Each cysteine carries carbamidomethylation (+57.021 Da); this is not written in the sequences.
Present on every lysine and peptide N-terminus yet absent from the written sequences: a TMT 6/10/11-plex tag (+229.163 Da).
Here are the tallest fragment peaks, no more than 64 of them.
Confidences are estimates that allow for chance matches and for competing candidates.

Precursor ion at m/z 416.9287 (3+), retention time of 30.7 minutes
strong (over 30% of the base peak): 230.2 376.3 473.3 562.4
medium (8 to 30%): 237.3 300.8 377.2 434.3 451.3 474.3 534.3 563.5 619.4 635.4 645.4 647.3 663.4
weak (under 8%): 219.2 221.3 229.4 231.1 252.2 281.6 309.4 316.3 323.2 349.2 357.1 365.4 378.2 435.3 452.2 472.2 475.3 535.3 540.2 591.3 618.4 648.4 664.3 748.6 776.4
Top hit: FGQTLPK
Assignment confidence: confident, 99%
Mods: only the fixed ones | Chemical formula: C53[13C]8H99N11[15N]2O14 | Intensity explained: 67% | Backbone bonds with an ion: 5 of 6 | Protein: Diamine oxidase [copper-containing] (Aoc1, Q8JZQ5) | Residues: 569-575 | Species: Mus musculus | Stretches of unproven order: F1-G2
Marked peaks:
237.3	y2++
323.2	b4-H2O++
349.2	a1+
376.3	y1+
434.3	b2+
435.3	b2+ M+1
473.3	y2+
474.3	y2+ M+1
534.3	a3+
562.4	b3+
563.5	b3+ M+1
645.4	b4-H2O+
663.4	b4+
664.3	b4+ M+1
776.4	b5+

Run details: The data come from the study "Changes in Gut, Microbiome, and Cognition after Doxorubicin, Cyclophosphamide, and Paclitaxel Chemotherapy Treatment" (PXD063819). Species of origin: Mus musculus. The peptides come from proteins digested with trypsin. Run on Orbitrap Eclipse. The fragment scans are low resolution (about ±0.5 m/z).